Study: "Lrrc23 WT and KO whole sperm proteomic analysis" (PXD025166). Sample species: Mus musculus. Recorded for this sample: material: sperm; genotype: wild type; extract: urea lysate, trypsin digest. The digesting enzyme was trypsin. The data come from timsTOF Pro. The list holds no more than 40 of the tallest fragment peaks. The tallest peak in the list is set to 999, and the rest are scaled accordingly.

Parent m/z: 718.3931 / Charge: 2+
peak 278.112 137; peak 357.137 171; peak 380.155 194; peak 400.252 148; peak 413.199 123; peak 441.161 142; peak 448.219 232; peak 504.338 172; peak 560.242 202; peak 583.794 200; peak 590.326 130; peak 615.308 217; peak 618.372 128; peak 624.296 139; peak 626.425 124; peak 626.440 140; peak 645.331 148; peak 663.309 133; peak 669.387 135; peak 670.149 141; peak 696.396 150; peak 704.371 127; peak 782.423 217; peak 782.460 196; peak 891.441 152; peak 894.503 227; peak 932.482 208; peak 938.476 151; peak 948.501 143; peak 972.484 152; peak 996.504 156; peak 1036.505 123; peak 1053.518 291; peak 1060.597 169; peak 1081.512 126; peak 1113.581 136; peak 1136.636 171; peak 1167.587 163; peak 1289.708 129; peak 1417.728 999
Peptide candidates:
1) KD(+57.02)QLLYNPLFK | 15%
2) K(+57.02)DQLLYNPLFK | 5%
3) (+57.02)-KDQLLYNPLFK | 5%
4) something else | 75%
These differ only in where the modification sits.
Fragment ions, assuming the first: 894.503 -> y(7), 932.482 -> b(7), 1289.708 -> b(10), 618.372 -> y(5)